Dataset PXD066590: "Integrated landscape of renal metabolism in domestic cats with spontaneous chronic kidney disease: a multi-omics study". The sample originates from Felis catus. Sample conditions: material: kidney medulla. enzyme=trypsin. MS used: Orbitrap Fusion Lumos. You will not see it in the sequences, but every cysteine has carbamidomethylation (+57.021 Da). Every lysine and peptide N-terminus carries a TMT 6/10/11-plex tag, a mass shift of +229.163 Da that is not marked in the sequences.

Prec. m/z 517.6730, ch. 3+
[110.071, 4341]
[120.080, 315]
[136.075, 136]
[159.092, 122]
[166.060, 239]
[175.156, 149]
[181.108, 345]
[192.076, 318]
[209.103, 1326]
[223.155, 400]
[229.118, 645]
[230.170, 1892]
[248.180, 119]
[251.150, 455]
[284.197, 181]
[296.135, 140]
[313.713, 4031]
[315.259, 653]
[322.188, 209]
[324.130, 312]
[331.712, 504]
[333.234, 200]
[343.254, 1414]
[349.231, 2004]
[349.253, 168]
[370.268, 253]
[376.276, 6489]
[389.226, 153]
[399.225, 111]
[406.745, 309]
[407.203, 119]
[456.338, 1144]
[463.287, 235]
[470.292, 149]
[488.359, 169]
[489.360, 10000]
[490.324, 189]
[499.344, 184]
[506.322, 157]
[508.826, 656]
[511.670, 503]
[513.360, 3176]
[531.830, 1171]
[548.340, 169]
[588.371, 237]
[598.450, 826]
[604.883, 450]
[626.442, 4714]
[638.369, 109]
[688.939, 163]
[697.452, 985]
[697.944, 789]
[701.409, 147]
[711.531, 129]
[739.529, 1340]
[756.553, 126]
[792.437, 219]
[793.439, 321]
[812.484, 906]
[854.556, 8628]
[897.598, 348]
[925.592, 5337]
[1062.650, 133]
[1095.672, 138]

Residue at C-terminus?
Lysine, i.e. K.

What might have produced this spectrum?
ILGLLDAHLK
Estimated probability: 99%

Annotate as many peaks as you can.
mz,ion
376.276,y1
489.360,y2
313.713,y3++
697.452,y4
349.231,y4++
812.484,y5
406.745,y5++
463.287,y6++
1095.672,y8
548.340,y8++
604.883,y9++
343.254,b1
456.338,b2
513.360,b3
626.442,b4
739.529,b5
854.556,b6
925.592,b7
1062.650,b8
531.830,b8++
588.371,b9++
315.259,a1
598.450,a4
711.531,a5
897.598,a7
511.670,parent-H2O+++
181.108,int(AH-CO)
209.103,int(AH)
223.155,int(HL-CO)
229.118,int(LD)
251.150,int(HL)
284.197,int(LGL)
322.188,int(AHL)
324.130,int(DAH)
399.225,int(GLLD)
110.071,immonium H
230.170,whole tag

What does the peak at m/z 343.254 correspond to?
Assignment for m/z 343.254: b1, i.e. the first residue (I), charge 1+.

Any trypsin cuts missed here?
Missed sites: 0.

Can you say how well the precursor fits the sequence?
The m/z should be 517.6727 in theory, so the error is +0.7 ppm.

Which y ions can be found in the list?
y1, y2, y3, y4, y5, y6, y8 and y9.